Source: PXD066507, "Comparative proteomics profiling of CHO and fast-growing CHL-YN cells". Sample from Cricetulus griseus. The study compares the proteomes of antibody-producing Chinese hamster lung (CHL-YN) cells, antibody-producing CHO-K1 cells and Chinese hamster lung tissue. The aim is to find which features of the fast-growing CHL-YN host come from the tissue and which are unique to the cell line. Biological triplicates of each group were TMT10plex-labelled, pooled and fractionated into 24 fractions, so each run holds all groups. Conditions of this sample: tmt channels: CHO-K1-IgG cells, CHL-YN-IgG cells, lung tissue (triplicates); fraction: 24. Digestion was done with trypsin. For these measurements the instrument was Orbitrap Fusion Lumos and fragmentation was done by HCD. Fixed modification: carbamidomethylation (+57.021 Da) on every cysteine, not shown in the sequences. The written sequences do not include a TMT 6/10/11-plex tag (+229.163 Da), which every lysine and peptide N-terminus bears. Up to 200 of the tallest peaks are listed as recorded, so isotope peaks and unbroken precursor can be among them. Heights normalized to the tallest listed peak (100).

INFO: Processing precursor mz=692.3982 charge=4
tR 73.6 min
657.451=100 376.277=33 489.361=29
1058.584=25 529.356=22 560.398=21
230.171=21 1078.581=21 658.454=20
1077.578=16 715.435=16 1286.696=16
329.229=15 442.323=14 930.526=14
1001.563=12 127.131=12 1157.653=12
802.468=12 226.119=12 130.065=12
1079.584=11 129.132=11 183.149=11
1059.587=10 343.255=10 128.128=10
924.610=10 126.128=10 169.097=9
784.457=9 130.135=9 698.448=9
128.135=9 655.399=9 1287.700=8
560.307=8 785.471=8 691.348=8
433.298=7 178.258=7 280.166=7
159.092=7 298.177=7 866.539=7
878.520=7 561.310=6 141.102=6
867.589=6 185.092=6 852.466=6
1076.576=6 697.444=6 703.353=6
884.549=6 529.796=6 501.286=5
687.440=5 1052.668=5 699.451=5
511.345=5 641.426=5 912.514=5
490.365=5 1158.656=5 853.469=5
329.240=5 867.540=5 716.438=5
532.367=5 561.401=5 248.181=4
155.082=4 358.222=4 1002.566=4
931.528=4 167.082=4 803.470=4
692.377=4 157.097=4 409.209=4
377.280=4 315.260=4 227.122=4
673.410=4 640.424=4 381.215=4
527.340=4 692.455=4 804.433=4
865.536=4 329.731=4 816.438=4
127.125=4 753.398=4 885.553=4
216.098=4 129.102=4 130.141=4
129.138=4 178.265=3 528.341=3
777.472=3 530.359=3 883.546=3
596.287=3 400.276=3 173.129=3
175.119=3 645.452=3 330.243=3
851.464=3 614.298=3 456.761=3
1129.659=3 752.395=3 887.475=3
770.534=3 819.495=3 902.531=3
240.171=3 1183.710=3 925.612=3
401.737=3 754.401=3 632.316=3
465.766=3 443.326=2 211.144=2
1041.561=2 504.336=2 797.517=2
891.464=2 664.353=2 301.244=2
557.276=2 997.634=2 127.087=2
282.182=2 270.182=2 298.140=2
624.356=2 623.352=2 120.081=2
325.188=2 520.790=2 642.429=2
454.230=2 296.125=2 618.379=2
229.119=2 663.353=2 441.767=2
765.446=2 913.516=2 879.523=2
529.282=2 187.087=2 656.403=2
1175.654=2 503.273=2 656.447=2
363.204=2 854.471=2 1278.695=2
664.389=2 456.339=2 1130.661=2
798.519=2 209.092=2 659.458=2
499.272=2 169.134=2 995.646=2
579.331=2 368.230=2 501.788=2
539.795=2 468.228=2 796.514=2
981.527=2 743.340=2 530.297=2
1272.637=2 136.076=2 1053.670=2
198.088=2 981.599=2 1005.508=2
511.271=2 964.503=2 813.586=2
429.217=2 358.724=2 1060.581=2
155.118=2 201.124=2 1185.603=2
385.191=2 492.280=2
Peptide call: IVSWSQAGVEPSIMGAGPIPAIK, secure
Mods: only the fixed ones
Elemental formula: C121[13C]8H210N28[15N]2O34S
Monoisotopic mass: 2765.5556 Da
Precursor error: +2.9 ppm
Share of listed intensity explained: 63%
Backbone bonds with an ion: 20 of 22
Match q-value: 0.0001
Species: Cricetulus griseus
Peak assignments:
126.128: tag reporter
127.087: int. GP-CO
127.125: tag reporter
127.131: tag reporter
128.128: tag reporter
128.135: tag reporter
129.102: int. GV-CO
129.132: tag reporter
129.138: tag reporter
130.135: tag reporter
130.141: tag reporter
141.102: int. PA-CO
155.082: int. GP
157.097: int. GV
159.092: Imm-W
167.082: int. PS-H2O
169.097: int. PA
173.129: int. SI-CO
183.149: int. PI-CO
185.092: int. PS
198.088: int. SQ-H2O
201.124: int. SI
211.144: int. PI
216.098: int. SQ
226.119: int. AGP
227.122: int. AGP 13C
229.119: int. VE
230.171: intact tag
280.166: int. PSI-H2O
282.182: int. IPA
298.177: int. PSI
315.260: a1
329.229: y4(2+)
329.731: y4(2+) 13C
343.255: b1
376.277: y1
377.280: y1 13C
429.217: int. PSIM
442.323: b2
443.326: b2 13C
489.361: y2
490.365: y2 13C
511.345: b3-H2O
529.356: b3
530.359: b3 13C
557.276: int. PSIMGA
560.307: y20(4+)
560.398: y3
561.401: y3 13C
640.424: y4-NH3
657.451: y4
658.454: y4 13C
659.458: y4 13C2
687.440: a4
715.435: b4
716.438: b4 13C
770.534: y5
784.457: b5-H2O
802.468: b5
803.470: b5 13C
867.589: y6
902.531: a6
912.514: b6-H2O
913.516: b6-H2O 13C
924.610: y7
925.612: y7 13C
930.526: b6
931.528: b6 13C
995.646: y8
1001.563: b7
1002.566: b7 13C
1041.561: b8-NH3
1052.668: y9
1053.670: y9 13C
1058.584: b8
1059.587: b8 13C
1060.581: b8 13C2
1129.659: a9
1130.661: a9 13C
1157.653: b9
1158.656: b9 13C
1183.710: y10
1286.696: b10
1287.700: b10 13C
Likely also present: VPTLGVSLPQVELTSFR, charge 3, m/z 691.41; its peaks: y1 175.119, b3 527.340, y5 623.352, b5 697.444, y6 752.395, b6 796.514, y7 851.464, b7 883.546, y9 1076.576